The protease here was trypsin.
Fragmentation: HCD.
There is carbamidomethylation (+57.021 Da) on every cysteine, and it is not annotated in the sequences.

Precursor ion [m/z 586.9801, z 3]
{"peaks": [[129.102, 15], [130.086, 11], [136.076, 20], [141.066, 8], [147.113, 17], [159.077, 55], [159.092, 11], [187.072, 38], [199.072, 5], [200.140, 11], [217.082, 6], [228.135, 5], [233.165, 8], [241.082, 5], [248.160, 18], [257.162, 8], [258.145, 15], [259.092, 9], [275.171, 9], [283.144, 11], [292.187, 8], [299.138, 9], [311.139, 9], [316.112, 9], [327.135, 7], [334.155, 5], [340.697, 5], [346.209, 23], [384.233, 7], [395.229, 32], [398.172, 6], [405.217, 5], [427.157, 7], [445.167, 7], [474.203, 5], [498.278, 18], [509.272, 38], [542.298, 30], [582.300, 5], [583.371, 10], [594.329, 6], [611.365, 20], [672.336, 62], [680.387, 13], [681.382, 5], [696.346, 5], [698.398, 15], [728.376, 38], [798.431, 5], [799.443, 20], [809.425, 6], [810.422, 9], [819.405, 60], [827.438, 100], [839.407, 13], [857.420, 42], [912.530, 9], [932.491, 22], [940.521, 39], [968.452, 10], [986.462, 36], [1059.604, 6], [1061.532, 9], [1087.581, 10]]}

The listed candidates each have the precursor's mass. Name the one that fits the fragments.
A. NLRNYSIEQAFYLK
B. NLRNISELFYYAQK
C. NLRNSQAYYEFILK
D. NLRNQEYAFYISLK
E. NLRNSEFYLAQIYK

Option B, NLRNISELFYYAQK. In terms of matched b and y ions, the counts are 4 for A, 16 for B, 4 for C, 4 for D and 4 for E.

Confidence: secure
Identified fragments:
b7	827.438
y5	672.336
y6	819.405
b8	940.521
y4	509.272
y3	346.209
y7	932.491
a7	799.443
immonium Y	136.076
b5	611.365
b4	498.278
y1	147.113
y2-17	258.145
b6	698.398
y1-18	129.102
b6-18	680.387
int(FY-28)	283.144
y1-17	130.086
a2	200.140
a5	583.371
b9	1087.581
y2	275.171
a8	912.530
int(FY)	311.139
y8	1061.532
int(YY-28)	299.138
y2-18	257.162
int(YY)	327.135
b3	384.233
int(YYA)	398.172
b7-18	809.425
int(SE)	217.082
b2	228.135
int(FYY)	474.203
b6-18(2+)	340.697
int(SE-18)	199.072
b7-18(2+)	405.217